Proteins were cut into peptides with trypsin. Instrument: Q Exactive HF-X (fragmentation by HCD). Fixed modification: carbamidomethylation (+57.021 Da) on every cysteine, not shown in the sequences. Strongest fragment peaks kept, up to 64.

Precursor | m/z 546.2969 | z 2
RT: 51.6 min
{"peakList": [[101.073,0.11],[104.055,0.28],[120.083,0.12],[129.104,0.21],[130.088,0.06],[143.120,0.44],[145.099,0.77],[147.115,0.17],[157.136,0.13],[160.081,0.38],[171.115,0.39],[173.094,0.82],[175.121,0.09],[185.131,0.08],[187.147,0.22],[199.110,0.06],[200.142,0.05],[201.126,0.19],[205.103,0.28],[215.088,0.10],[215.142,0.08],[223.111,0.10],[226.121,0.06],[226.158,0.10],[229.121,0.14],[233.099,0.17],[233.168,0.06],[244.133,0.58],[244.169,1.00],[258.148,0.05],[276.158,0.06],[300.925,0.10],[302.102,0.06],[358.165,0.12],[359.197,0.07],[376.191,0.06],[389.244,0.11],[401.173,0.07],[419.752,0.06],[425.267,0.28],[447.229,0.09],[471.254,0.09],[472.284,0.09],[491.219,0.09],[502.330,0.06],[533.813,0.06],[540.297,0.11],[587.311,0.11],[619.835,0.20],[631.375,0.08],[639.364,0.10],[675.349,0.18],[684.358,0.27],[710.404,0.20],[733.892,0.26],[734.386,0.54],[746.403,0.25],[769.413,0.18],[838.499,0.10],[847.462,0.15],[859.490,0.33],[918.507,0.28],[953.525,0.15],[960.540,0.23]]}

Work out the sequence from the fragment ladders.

Precursor: m/z 546.2969; charge: 2+; neutral mass: 1090.579 Da.

y ions: C-terminus first, starting mass water plus a proton (19.018):
y1 147.115: +128.097 = K
y2 276.158: +129.043 = E
y3 389.244: +113.086 = L/I
y4 502.330: +113.086 = L/I
y5 631.375: +129.045 = E
y6 746.403: +115.028 = D
y7 859.490: +113.087 = L/I
y8 960.540: +101.050 = T
Last y ion to MH+: 131.05 = M

The sequence assigned to this spectrum is MTLDEIIEK, and its computed mass is 1090.558 Da. The masses do not tell L from I, so that choice is not read from the ladders.

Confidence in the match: very likely
Peak labels: 104.055 is immonium M | 129.104 is y1-H2O | 130.088 is y1-NH3 | 147.115 is y1 | 205.103 is a2 | 215.088 is b2-H2O | 233.099 is b2 | 258.148 is y2-H2O | 276.158 is y2 | 389.244 is y3 | 502.330 is y4 | 631.375 is y5 | 746.403 is y6 | 859.490 is y7 | 960.540 is y8
Likely also present: TAALFDIDPK [z=2] - 173.094 is b2 | 244.133 is b3 | 244.169 is y2 | 359.197 is y3 | 472.284 is y4 | 587.311 is y5 | 734.386 is y6 | 847.462 is y7 | 918.507 is y8